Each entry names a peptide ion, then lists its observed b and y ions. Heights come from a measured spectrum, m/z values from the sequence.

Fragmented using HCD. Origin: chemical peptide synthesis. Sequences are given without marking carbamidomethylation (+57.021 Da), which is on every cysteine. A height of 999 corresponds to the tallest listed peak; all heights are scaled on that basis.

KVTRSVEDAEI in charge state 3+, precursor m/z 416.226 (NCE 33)
```
132.102 / 999 <y1>
228.171 / 29 <b2>
243.163 / 12 <b4 2+>
286.679 / 6 <b5 2+>
329.218 / 8 <b3>
336.214 / 55 <b6 2+>
400.735 / 177 <b7 2+>
458.248 / 583 <b8 2+>
485.319 / 17 <b4>
493.767 / 212 <b9 2+>
558.288 / 50 <b10 2+>
572.352 / 13 <b5>
671.420 / 41 <b6>
800.462 / 92 <b7>
915.489 / 364 <b8>
986.527 / 154 <b9>
```

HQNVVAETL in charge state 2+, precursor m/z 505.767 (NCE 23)
```
132.102 / 640 <y1>
233.150 / 455 <y2>
389.696 / 194 <b7 2+>
440.220 / 343 <b8 2+>
578.305 / 379 <b5>
649.342 / 427 <b6>
778.384 / 999 <b7>
879.432 / 572 <b8>
```

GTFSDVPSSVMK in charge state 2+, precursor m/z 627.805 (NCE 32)
```
147.113 / 153 <y1>
159.076 / 97 <b2>
278.153 / 114 <y2>
324.673 / 22 <y6 2+>
377.222 / 46 <y3>
393.177 / 27 <b4>
464.254 / 60 <y4>
508.204 / 36 <b5>
551.286 / 51 <y5>
648.339 / 999 <y6>
747.407 / 229 <y7>
862.434 / 252 <y8>
949.466 / 395 <y9>
1096.534 / 96 <y10>
```

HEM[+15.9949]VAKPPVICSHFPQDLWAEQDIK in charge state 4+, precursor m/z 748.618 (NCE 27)
```
147.113 / 149 <y1>
260.197 / 267 <y2>
267.109 / 92 <b2>
405.202 / 310 <b7 2+>
503.263 / 136 <b9 2+>
550.602 / 108 <b14 3+>
584.250 / 124 <b5>
663.982 / 703 <b17 3+>
671.836 / 668 <y11 2+>
701.677 / 593 <b18 3+>
703.362 / 404 <y6>
712.345 / 135 <b6>
745.370 / 110 <y12 2+>
751.866 / 623 <b13 2+>
760.709 / 999 <y19 3+>
787.382 / 120 <b20 3+>
825.400 / 814 <b14 2+>
830.396 / 98 <b21 3+>
889.441 / 546 <y7>
911.425 / 129 <b23 3+>
993.973 / 111 <y16 2+>
1002.525 / 263 <y8>
1052.011 / 149 <b18 2+>
1092.033 / 352 <y18 2+>
1117.552 / 294 <y9>
1140.560 / 161 <y19 2+>
1342.664 / 403 <y11>
```

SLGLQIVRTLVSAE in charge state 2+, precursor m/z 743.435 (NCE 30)
```
148.060 / 999 <y1>
201.123 / 416 <b2>
219.098 / 676 <y2>
258.145 / 990 <b3>
306.130 / 561 <y3>
371.229 / 284 <b4>
405.198 / 176 <y4>
434.274 / 119 <b8 2+>
484.798 / 344 <b9 2+>
499.287 / 163 <b5>
541.340 / 144 <b10 2+>
558.325 / 12 <y10 2+>
590.874 / 66 <b11 2+>
612.372 / 105 <b6>
619.330 / 13 <y6>
634.390 / 50 <b12 2+>
711.440 / 54 <b7>
775.431 / 265 <y7>
867.541 / 109 <b8>
874.499 / 417 <y8>
968.589 / 192 <b9>
987.583 / 413 <y9>
1081.673 / 390 <b10>
1115.642 / 495 <y10>
1180.741 / 661 <b11>
1228.726 / 39 <y11>
1267.773 / 160 <b12>
1285.747 / 220 <y12>
1338.810 / 45 <b13>
```

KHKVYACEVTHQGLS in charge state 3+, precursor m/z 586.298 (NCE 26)
```
106.050 / 247 <y1>
110.071 / 47 <imm(H)>
219.134 / 109 <y2>
266.161 / 139 <b2>
328.698 / 68 <b5 2+>
364.216 / 192 <b6 2+>
371.198 / 72 <y7 2+>
404.214 / 248 <y4>
435.719 / 33 <y8 2+>
444.231 / 313 <b7 2+>
493.325 / 61 <b4>
508.753 / 323 <b8 2+>
515.735 / 86 <y9 2+>
541.273 / 205 <y5>
558.287 / 322 <b9 2+>
608.811 / 70 <b10 2+>
642.321 / 323 <y6>
677.340 / 314 <b11 2+>
741.370 / 380 <b12 2+>
741.389 / 380 <y7>
746.367 / 178 <y13 2+>
769.880 / 406 <b13 2+>
814.896 / 999 <y14 2+>
826.422 / 339 <b14 2+>
870.432 / 191 <y8>
1030.462 / 64 <y9>
```

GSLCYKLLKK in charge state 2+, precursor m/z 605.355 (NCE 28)
```
145.061 / 90 <b2>
147.113 / 927 <y1>
258.145 / 86 <b3>
275.208 / 500 <y2>
388.292 / 241 <y3>
418.175 / 160 <b4>
476.786 / 540 <y7 2+>
501.376 / 285 <y4>
532.302 / 32 <b9 2+>
533.328 / 804 <y8 2+>
576.844 / 399 <y9 2+>
581.239 / 149 <b5>
629.471 / 328 <y5>
709.334 / 119 <b6>
792.534 / 777 <y6>
822.418 / 726 <b7>
935.502 / 998 <b8>
952.565 / 999 <y7>
1063.597 / 317 <b9>
1065.649 / 205 <y8>
```

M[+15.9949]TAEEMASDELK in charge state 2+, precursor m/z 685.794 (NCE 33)
```
147.113 / 246 <y1>
249.090 / 999 <b2>
260.197 / 281 <y2>
320.127 / 246 <b3>
389.239 / 145 <y3>
449.170 / 79 <b4>
504.266 / 146 <y4>
578.213 / 74 <b5>
591.298 / 375 <y5>
662.336 / 523 <y6>
793.376 / 529 <y7>
922.419 / 484 <y8>
1051.461 / 582 <y9>
1122.498 / 548 <y10>
1223.546 / 129 <y11>
```

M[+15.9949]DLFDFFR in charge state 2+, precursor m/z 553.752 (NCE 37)
```
175.119 / 345 <y1>
263.070 / 574 <b2>
322.187 / 146 <y2>
366.179 / 4 <y5 2+>
376.154 / 293 <b3>
469.256 / 948 <y3>
584.283 / 590 <y4>
731.351 / 999 <y5>
844.435 / 361 <y6>
959.462 / 167 <y7>
```